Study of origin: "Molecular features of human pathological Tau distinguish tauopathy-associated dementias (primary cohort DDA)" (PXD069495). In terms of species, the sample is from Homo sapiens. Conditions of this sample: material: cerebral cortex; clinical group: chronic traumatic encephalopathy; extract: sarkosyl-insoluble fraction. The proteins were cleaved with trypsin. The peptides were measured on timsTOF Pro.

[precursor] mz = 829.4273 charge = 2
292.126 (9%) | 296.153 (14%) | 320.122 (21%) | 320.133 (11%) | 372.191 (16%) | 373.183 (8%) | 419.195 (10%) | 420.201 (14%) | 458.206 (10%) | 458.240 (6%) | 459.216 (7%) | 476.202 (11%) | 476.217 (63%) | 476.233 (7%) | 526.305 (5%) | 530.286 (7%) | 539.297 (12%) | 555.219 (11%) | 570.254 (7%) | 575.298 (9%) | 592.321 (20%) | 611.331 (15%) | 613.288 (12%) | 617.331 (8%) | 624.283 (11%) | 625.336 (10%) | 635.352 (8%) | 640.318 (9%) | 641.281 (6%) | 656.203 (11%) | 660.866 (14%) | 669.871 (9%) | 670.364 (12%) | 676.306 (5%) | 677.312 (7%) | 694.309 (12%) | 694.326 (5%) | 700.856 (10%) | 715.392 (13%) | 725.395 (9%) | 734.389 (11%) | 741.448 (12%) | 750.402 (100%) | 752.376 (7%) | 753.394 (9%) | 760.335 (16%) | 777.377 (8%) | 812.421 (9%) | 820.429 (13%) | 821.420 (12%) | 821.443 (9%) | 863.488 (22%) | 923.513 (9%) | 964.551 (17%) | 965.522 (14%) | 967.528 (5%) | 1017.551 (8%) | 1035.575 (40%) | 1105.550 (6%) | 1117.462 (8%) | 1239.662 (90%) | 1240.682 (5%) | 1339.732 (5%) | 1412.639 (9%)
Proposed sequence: (+27.99)-QYVGFATLPNQVHR
Estimated confidence: probable
Modifications: formylation on the N-terminus
Formula: C75H112N22O21
Theoretical neutral mass: 1656.8372 Da
Share of listed intensity explained: 51%
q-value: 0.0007
Taxon: Homo sapiens
Stretches of unproven order: Q1-Y2, P9-N10, Q11-R14
Peaks accounted for: 292.126 (a2) | 320.122 (b2) | 419.195 (b3) | 458.206 (b4-H2O) | 476.217 (b4) | 539.297 (y4) | 611.331 (y11-H2O++) | 660.866 (y12-H2O++) | 669.871 (y12++) | 676.306 (b6-H2O) | 694.326 (b6) | 750.402 (y6) | 820.429 (p-H2O++) | 863.488 (y7) | 964.551 (y8) | 1017.551 (y9-H2O) | 1035.575 (y9) | 1239.662 (y11)